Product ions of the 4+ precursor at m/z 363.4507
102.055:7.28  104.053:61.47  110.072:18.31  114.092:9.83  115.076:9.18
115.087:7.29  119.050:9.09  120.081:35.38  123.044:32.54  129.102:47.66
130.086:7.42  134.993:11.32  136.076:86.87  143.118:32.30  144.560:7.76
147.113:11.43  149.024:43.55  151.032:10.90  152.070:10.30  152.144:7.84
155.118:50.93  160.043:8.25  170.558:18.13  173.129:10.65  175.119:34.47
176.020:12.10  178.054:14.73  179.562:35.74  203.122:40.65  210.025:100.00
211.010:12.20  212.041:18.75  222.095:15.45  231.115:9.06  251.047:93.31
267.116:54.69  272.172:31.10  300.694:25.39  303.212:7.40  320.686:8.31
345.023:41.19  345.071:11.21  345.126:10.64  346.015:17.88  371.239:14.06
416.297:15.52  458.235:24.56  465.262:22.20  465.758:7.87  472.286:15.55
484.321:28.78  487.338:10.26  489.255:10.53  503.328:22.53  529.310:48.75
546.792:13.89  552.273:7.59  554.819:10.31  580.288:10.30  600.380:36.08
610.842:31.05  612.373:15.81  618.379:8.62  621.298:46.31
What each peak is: Imm-Y 136.076; Imm-M 104.053; y9 2+ 529.310; y1-H2O 129.102; a2 203.122; y5 600.380; y10 2+ 610.842; y5 2+ 300.694; SVRD internal 458.235; y4 503.328; y3 416.297; y1 147.113; b5 580.288; b2 231.115; y1-NH3 130.086; y2 303.212
First choice: VMYSVRDPSLRK (0.99)
Modifications: none
Precursor error: -1.7 ppm
Bond coverage: 8 of 11
Measured neutral mass: 1449.774 Da

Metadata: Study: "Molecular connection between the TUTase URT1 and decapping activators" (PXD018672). The material is from Arabidopsis thaliana. Proteins were digested with trypsin.